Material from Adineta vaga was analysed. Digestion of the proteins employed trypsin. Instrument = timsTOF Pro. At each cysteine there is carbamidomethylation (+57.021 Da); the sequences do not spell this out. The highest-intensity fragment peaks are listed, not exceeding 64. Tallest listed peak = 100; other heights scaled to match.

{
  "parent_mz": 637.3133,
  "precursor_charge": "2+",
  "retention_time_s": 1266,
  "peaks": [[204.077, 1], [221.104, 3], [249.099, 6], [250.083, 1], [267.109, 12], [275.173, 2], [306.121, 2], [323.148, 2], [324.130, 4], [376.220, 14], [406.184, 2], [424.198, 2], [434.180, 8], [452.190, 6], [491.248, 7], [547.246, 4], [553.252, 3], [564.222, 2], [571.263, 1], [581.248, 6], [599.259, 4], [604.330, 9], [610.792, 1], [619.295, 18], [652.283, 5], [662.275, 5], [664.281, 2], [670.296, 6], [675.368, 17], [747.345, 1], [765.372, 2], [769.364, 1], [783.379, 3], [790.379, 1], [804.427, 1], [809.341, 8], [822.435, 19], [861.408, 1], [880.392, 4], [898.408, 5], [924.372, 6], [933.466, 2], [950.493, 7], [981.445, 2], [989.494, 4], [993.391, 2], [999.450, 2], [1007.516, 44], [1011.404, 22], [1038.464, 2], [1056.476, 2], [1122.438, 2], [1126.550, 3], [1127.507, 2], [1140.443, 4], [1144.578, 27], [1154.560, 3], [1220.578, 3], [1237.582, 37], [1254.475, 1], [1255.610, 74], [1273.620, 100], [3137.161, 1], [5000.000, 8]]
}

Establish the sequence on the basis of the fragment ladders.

The uncharged mass of the precursor at m/z 637.3133 (2+) is 1272.612 Da.

y ions, from the C-terminus, starting at water plus a proton (19.018):
y ion 275.173: +256.155 = a gap that could be K + Q
y ion 376.220: +101.047 = T
y ion 491.248: +115.028 = D
y ion 604.330: +113.082 = L/I
y ion 675.368: +71.038 = A
y ion 822.435: +147.067 = F
y ion 950.493: +128.058 = Q
y ion 1007.516: +57.023 = G
y ion 1144.578: +137.062 = H
From: last y ion; to: whole peptide (MH+); difference: 129.04 = E

b ions in order from the N-terminus, measured from a proton (1.007):
b2 267.109: +266.102 = a gap that could be E + H
b3 324.130: +57.021 = G
b4 452.190: +128.060 = Q
b5 599.259: +147.069 = F
b6 670.296: +71.037 = A
b7 783.379: +113.083 = L/I
b8 898.408: +115.029 = D
b9 999.450: +101.042 = T
b10 1056.476: +57.026 = G
b11 1127.507: +71.031 = A
From: last b ion; to: whole peptide (MH+ - H2O); difference: 128.10 = K

The peptide assignment is EHGQFALDTGAK, for which the calculated mass is 1272.610 Da. Telling L from I takes more than these masses.

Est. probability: 99%
Fragment annotation: 1273.620 (parent) | 1007.516 (y10) | 1144.578 (y11) | 822.435 (y8) | 675.368 (y7) | 376.220 (y4) | 267.109 (b2) | 604.330 (y6) | 434.180 (b4-H2O) | 491.248 (y5) | 950.493 (y9) | 581.248 (b5-H2O) | 670.296 (b6) | 452.190 (b4) | 249.099 (b2-H2O) | 652.283 (b6-H2O) | 898.408 (b8) | 599.259 (b5) | 880.392 (b8-H2O) | 324.130 (b3) | 783.379 (b7) | 1056.476 (b10) | 306.121 (b3-H2O) | 765.372 (b7-H2O) | 933.466 (y9-NH3) | 1127.507 (b11) | 275.173 (y3) | 981.445 (b9-H2O) | 1038.464 (b10-H2O) | 999.450 (b9) | 424.198 (a4) | 323.148 (internal HGQ) | 571.263 (a5) | 804.427 (y8-H2O)
Probable second peptide in the scan: MESDFDENER, charge 2, m/z 636.25; its peaks: 547.246 (y4) | 662.275 (y5) | 809.341 (y6) | 924.372 (y7) | 1011.404 (y8) | 1140.443 (y9)